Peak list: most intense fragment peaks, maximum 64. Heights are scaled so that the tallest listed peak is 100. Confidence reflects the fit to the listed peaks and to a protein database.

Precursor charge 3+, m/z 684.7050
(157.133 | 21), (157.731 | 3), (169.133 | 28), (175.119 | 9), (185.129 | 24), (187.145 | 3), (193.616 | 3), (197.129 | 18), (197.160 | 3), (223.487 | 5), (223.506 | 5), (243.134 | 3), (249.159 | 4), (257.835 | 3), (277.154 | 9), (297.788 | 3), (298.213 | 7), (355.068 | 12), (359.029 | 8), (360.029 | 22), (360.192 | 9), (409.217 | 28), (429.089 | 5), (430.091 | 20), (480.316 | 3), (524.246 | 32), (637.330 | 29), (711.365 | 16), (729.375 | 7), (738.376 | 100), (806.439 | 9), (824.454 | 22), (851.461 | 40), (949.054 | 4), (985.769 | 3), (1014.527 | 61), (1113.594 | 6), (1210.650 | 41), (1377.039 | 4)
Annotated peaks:
m/z 175.119: y1 +R
m/z 409.217: y3 +AY
m/z 524.246: y4 +D
m/z 637.330: y5 +L
m/z 738.376: y6 +T
m/z 851.461: y7 +I
m/z 1014.527: y8 +Y
m/z 1113.594: y9 +V
m/z 1210.650: y10 +P
m/z 185.129: b2 +AL
m/z 298.213: b3 +L
m/z 729.375: b8
m/z 711.365: b8-H2O
m/z 824.454: b9-H2O
m/z 157.133: a2
m/z 169.133: int PV-CO
m/z 197.129: int PV
m/z 243.134: int LE
m/z 249.159: int YI-CO
m/z 277.154: int YI
m/z 360.192: int PVY
Best candidate: ALLEGTGSIPVYITLDAYR (confident)
Mods: none; Error: -0.4 ppm; Matched intensity: 81%; Bond coverage: 12 of 18; Protein match: Putative polyketide cyclase/dehydrase (NVIE_027600, A0A060HUD3); Location: 147-165; Organism: Nitrososphaera viennensis; Measured neutral mass: 2051.093 Da

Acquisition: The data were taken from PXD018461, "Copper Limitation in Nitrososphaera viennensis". Organism of origin: Nitrososphaera viennensis EN76. The sample: strain: EN76; material: cells; treatment: copper limitation (TETA chelator); time: 13 days; extract: TRIzol protein extract. Protein digestion was performed with trypsin. MS instrument: Q Exactive Plus. Fragment m/z values are singly charged equivalents where a charge could be assigned, and as recorded otherwise.